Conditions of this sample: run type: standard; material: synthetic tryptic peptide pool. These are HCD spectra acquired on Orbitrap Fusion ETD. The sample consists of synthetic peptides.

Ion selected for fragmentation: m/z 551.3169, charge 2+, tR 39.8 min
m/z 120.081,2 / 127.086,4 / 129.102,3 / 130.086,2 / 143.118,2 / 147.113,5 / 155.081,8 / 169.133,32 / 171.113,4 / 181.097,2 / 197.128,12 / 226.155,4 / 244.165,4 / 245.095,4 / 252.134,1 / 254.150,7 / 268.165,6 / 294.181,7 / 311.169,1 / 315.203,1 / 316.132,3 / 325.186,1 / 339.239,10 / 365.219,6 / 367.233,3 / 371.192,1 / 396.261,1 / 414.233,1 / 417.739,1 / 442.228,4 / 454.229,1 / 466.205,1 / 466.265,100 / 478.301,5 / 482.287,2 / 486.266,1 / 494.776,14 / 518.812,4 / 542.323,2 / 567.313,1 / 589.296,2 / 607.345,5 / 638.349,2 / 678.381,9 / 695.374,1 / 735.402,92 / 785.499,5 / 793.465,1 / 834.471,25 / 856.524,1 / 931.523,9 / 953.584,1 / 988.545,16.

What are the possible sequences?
{"LGPVGAELAFK": "99%"}

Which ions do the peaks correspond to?
y1 +K (147.113) | y2 +F (294.181) | y3 +A (365.219) | y4 +L (478.301) | y5 +E (607.345) | y6 +A (678.381) | y7 +G (735.402) | y8 +V (834.471) | y8(2+) (417.739) | y9 +P (931.523) | y9(2+) (466.265) | y10 +G (988.545) | y10(2+) (494.776) | b2 +LG (171.113) | b3 +P (268.165) | b4 +V (367.233) | y1-18 (129.102) | y1-17 (130.086) | y10-17(2+) (486.266) | a2 (143.118) | a4 (339.239) | int GP-28 (127.086) | int GP (155.081) | int PV-28 (169.133) | int PV (197.128) | int GPV (254.150) | int GPVG (311.169) | int PVGA (325.186) | int GAEL (371.192) | int PVGAE (454.229) | int PVGAEL (567.313) | immonium F (120.081)

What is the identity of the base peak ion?
Identity of m/z 466.265: y9(2+) - the last 9 residues (PVGAELAFK), charge 2+.

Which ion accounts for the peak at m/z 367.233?
What appears at m/z 367.233 is b4, namely the first 4 residues (LGPV), charge 1+.

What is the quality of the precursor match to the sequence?
The calculated m/z is 551.3188, so the error is -3.4 ppm.

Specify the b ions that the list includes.
b2, b3 and b4.